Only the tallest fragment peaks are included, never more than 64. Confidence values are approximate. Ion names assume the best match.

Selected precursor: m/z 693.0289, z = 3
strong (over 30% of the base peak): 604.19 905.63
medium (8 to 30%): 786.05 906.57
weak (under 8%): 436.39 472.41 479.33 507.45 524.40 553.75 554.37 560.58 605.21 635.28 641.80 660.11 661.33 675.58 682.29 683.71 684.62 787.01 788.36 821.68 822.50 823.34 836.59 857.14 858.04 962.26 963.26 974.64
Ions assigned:
- y13^2+, 786.05
- y14^2+, 821.68
- y15^2+, 857.14
- y16^2+, 905.63
- y17^2+, 962.26
- b6, 507.45
- y16^3+ or b7, 604.19
Suggested sequence: GPLPAAPPTAPER[Label:13C(6)15N(4)]QPSWER[Label:13C(6)15N(4)]
P(correct): 90%
Also possible: none close
Molecular formula: C80[13C]12H141N19[15N]8O27
Calculated monoisotopic mass: 2076.0656 Da
Backbone bonds with an ion: 5 of 18
Measured neutral mass: 2076.065 Da
Stretches of unproven order: G1-P2, P7-R19

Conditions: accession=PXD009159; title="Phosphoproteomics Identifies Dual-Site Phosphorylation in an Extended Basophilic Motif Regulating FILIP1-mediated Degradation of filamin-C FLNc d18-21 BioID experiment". Derived from Mus musculus. Recorded for this sample: strain: C2; material: myotubes; treatment: electrical pulse stimulation 4 h; time: differentiation day 4; extract: streptavidin pull-down of biotinylated proteins; mixed conditions: BirA* control, BirA*-FLNc d18-21 with biotin, BirA*-FLNc d18-21 without biotin. Protease: trypsin. These spectra were measured on LTQ Orbitrap Elite. Fragment m/z values are accurate only to about 0.5.